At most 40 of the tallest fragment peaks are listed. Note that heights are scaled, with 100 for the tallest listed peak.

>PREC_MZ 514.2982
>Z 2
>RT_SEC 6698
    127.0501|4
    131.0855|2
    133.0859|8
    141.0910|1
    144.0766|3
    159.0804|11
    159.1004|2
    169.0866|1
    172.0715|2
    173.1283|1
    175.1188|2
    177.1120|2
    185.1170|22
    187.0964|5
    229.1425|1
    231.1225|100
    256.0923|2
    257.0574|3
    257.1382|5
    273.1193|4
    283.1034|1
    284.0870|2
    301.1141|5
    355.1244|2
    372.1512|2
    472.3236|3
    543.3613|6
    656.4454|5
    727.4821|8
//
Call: (+57.02)-NEALAALLR
Match probability: 80%
Lower-ranked matches: NE(+57.02)ALAALLR - 5%
The site of the modification is ambiguous.
Protein: Plastin-3 (PLS3, P13797); Protein positions: 248-256; Taxon: Homo sapiens; Measured neutral mass: 1026.582 Da
Fragment annotation for the leading candidate: 175.1188 = y1; 472.3236 = y4; 543.3613 = y5; 656.4454 = y6; 727.4821 = y7; 172.0715 = b1; 301.1141 = b2; 372.1512 = b3; 283.1034 = b2-H2O; 284.0870 = b2-NH3; 355.1244 = b3-NH3; 144.0766 = a1; 273.1193 = a2

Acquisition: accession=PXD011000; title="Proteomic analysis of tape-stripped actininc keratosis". Sampled organism(s): Homo sapiens. Recorded for this sample: material: skin stratum corneum (tape strip); clinical group: normal skin. The digesting enzyme was trypsin. Fragmentation by HCD; spectra measured on Q Exactive.